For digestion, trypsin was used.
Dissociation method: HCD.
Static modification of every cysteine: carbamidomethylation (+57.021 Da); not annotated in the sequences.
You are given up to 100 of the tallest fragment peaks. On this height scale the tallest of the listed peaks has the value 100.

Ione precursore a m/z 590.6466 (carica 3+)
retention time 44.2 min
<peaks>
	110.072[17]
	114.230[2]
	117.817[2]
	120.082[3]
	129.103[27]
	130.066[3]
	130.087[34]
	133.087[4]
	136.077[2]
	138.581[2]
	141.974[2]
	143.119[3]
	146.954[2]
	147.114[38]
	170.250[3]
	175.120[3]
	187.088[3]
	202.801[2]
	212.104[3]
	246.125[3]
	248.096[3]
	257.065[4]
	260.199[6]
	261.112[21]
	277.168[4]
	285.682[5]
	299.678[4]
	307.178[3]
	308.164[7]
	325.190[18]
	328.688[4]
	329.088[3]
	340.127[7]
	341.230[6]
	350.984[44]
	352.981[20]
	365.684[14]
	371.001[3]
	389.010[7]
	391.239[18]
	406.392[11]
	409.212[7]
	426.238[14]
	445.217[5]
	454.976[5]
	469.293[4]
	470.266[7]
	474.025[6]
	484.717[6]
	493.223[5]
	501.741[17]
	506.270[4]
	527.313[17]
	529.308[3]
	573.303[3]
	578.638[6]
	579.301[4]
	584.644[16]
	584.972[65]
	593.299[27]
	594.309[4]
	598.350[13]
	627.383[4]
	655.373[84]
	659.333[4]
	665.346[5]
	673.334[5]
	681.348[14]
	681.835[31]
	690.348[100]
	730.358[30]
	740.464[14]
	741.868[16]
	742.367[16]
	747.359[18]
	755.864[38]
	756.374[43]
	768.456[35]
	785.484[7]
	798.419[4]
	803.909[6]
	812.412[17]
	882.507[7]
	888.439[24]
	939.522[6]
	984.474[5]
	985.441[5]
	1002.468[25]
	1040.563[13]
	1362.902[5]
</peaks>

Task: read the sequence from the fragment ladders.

With m/z 590.6466 and charge 3+, the precursor has a neutral mass of 1768.918 Da.

y ladder (C-terminus first), start = water + proton (19.018):
y1 147.114: +128.096 = K
y2 260.199: +113.085 = L/I
y3 391.239: +131.040 = M
y4 506.270: +115.031 = D
y5 593.299: +87.029 = S
y6 730.358: +137.059 = H
y8 888.439: +158.081 = tentatively A + S, or G + T, order unknown
y9 1002.468: +114.029 = N
The last y ion falls 767.46 short of MH+, which corresponds to residues left unassigned

With a proton (1.007) as the starting point, the b ladder from the N-terminus reads:
b(n) 341.230: +340.223 = residues left unassigned
b(n) 527.313: +186.083 = W
b(n) 598.350: +71.037 = A
b(n) 655.373: +57.023 = G
b(n) 768.456: +113.083 = L/I
b(n) 882.507: +114.051 = N
b(n) 939.522: +57.015 = G
b(n) 1040.563: +101.041 = T

Partial sequence: <gap 340.223>WAGLNGTHSDMLK. I and L are not distinguished.

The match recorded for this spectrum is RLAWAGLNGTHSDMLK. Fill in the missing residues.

RLA weighs 340.222, for the gap of 340.223.
Peptide mass: 1768.904 Da (calculated).

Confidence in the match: confident
Annotation:
immonium H	110.072
y(1)-H2O	129.103
y(1)-NH3	130.087
y(1)	147.114
y(2)	260.199
b(5)++	299.678
HSD internal	340.127
b(3)	341.230
y(6)++	365.684
y(3)	391.239
b(9)++	470.266
y(9)-NH3++	493.223
y(9)++	501.741
y(4)	506.270
b(4)	527.313
prec-H2O+++	584.644
prec-NH3+++	584.972
y(5)	593.299
b(5)	598.350
b(6)	655.373
b(13)-H2O++	681.348
b(13)-NH3++	681.835
b(13)++	690.348
y(6)	730.358
a(7)	740.464
y(14)-H2O++	741.868
y(14)-NH3++	742.367
b(14)-NH3++	747.359
b(14)++	755.864
b(7)	768.456
y(15)-H2O++	798.419
b(15)-NH3++	803.909
b(15)++	812.412
b(8)	882.507
y(8)	888.439
b(9)	939.522
y(9)-H2O	984.474
y(9)-NH3	985.441
y(9)	1002.468
b(10)	1040.563